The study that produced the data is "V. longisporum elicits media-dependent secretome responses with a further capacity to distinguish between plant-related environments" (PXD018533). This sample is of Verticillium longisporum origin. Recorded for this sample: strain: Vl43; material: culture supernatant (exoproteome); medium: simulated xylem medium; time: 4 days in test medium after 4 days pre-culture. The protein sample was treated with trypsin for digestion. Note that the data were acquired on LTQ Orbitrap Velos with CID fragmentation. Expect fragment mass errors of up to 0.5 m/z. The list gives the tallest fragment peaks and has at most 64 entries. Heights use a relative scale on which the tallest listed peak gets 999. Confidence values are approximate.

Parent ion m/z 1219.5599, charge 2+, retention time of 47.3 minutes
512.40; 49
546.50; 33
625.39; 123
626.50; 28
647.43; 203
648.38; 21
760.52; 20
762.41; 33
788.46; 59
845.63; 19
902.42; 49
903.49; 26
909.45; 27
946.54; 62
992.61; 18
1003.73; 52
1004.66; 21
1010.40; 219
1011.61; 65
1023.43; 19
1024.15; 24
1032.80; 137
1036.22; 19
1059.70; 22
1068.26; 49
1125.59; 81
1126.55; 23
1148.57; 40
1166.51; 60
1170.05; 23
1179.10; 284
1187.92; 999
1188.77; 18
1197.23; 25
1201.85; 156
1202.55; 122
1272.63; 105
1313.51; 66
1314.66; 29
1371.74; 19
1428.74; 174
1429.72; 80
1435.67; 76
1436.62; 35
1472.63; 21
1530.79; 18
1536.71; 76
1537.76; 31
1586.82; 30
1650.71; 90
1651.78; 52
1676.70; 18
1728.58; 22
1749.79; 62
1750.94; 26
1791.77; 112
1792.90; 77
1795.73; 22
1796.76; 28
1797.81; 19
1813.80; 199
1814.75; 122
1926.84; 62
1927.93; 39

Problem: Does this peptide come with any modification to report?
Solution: Yes, report oxidation on M14.

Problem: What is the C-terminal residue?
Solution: Arginine, symbol R.

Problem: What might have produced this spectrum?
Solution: FGVAHIYNTYFDTM[Oxidation]DTGLNSR [99%]

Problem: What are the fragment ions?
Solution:
- 1010.40: y9
- 647.43: y6
- 1813.80: y15
- 1428.74: b12
- 1032.80: y17^2+
- 625.39: b6
- 1814.75: y15 13C
- 1791.77: b15
- 1272.63: y11
- 1650.71: y14
- 1125.59: y10
- 1429.72: b12 13C
- 1792.90: b15 13C
- 1536.71: y13
- 1435.67: y12
- 1926.84: y16
- 1166.51: b10
- 788.46: b7
- 1651.78: y14 13C
- 1068.26: y18^2+
- 902.42: b8
- 512.40: b5
- 1148.57: b10-H2O
- 1927.93: y16 13C
- 1436.62: y12 13C
- 546.50: y5
- 762.41: y7
- 1537.76: y13 13C
- 626.50: b6 13C
- 1796.76: y15-NH3
- 909.45: y8
- 903.49: b8 13C
- 1126.55: y10 13C
- 1795.73: y15-H2O
- 648.38: y6 13C
- 1797.81: y15-NH3 13C
- 1676.70: b14

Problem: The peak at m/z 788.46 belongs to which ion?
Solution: The signal at m/z 788.46 corresponds to b7, namely the first 7 residues (FGVAHIY), charge 1+.

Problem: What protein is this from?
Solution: pectate lyase (BN1708_010179, A0A0G4KP39), residues 255 to 275 (shared; other genes: 4).